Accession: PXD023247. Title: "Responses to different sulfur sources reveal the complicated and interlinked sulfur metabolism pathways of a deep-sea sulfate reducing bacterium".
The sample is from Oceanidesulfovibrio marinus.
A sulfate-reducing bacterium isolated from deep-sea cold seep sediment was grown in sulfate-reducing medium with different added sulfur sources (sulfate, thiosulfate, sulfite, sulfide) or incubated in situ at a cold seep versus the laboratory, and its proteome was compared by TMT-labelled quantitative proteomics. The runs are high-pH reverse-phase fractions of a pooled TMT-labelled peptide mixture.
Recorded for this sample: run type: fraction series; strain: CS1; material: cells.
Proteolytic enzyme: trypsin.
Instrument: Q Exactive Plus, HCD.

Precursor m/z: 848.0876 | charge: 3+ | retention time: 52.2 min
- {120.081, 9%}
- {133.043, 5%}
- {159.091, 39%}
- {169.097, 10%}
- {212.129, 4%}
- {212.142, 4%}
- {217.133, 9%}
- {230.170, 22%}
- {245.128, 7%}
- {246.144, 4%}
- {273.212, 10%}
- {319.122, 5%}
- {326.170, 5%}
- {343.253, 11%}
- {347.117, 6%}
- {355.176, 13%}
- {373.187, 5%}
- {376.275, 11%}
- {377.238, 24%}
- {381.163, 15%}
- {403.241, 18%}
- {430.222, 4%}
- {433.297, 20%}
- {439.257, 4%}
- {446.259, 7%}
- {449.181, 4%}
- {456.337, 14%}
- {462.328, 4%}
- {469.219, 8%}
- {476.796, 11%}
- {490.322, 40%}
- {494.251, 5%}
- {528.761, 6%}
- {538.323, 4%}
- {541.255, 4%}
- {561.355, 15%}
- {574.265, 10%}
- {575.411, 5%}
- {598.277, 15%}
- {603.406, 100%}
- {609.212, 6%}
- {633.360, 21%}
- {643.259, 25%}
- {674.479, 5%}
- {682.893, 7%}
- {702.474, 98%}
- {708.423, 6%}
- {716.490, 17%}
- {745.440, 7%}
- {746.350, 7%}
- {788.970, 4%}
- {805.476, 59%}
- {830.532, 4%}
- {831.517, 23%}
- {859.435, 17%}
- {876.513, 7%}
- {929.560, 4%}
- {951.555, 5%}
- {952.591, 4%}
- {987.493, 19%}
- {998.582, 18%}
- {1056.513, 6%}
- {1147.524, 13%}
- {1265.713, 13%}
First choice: (+229.16)-TEDNGLQC(+57.02)WFDAAPFQGK(+229.16)
Conf.: confident
Other possibilities: n/a
Modified residues: a TMT 6/10/11-plex tag on the N-terminus, carbamidomethylation on C8 and a TMT 6/10/11-plex tag on K18; Molecular formula: C108[13C]8H170N26[15N]2O34S; Monoisotopic mass: 2541.2364 Da; Precursor error: +1.8 ppm; Intensity explained: 31%; From protein: Tetratricopeptide repeat-containing protein (DQK91_15365, A0A6P1ZDR7); Protein positions: 46-63; Species: Oceanidesulfovibrio marinus; Order not shown by the fragments: T1-G5, W9-A12
Peak identities:
mz,ion
805.476,y5+
159.091,imm(W)
230.170,intact tag
433.297,y2+
987.493,b7+
403.241,y5++
859.435,b6+
561.355,y3+
1147.524,b8+
376.275,y1+
120.081,imm(F)
876.513,y6+
746.350,b5+
708.423,y4+
609.212,internal-C(+57.02)WFD
133.043,imm(C(cam))
373.187,internal-PFQ
449.181,internal-WFD